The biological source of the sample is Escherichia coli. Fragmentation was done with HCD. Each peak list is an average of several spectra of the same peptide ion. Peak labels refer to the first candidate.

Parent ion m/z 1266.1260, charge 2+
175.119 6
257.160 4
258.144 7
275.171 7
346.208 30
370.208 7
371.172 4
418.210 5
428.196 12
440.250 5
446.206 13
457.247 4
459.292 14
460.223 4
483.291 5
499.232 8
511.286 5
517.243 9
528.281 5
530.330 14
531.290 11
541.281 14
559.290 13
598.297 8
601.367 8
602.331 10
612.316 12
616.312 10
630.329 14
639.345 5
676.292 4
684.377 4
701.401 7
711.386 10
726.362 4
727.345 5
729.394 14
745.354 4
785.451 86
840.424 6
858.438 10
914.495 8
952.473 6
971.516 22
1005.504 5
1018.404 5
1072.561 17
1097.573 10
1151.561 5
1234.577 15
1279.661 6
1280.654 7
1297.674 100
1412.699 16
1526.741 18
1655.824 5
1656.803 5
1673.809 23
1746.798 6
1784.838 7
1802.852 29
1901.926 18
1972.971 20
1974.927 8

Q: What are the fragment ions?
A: 275.171 [y(2) +QK] | 346.208 [y(3) +A] | 459.292 [y(4) +I] | 530.330 [y(5) +A] | 601.367 [y(6) +A] | 785.451 [y(8) +PS] | 914.495 [y(9) +E] | 971.516 [y(10) +G] | 1072.561 [y(11) +T] | 1297.674 [y(13) +PQ] | 1412.699 [y(14) +D] | 1526.741 [y(15) +N] | 1673.809 [y(16) +F] | 1802.852 [y(17) +E] | 1901.926 [y(18) +V] | 1972.971 [y(19) +A] | 446.206 [b(5)] | 559.290 [b(6) +I] | 630.329 [b(7) +A] | 729.394 [b(8) +V] | 858.438 [b(9) +E] | 1005.504 [b(10) +F] | 1234.577 [b(12) +ND] | 1746.798 [b(17)] | 257.160 [y(2)-H2O] | 258.144 [y(2)-NH3] | 1279.661 [y(13)-H2O] | 1280.654 [y(13)-NH3] | 1784.838 [y(17)-H2O] | 428.196 [b(5)-H2O] | 541.281 [b(6)-H2O] | 612.316 [b(7)-H2O] | 711.386 [b(8)-H2O] | 840.424 [b(9)-H2O] | 418.210 [a(5)] | 531.290 [a(6)] | 602.331 [a(7)] | 701.401 [a(8)] | 440.250 [int(PSAAI)] | 511.286 [int(PSAAIA)]

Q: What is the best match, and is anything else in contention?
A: GLGSMIAVEFNDPQTGEPSAAIAQK
How sure: 0.99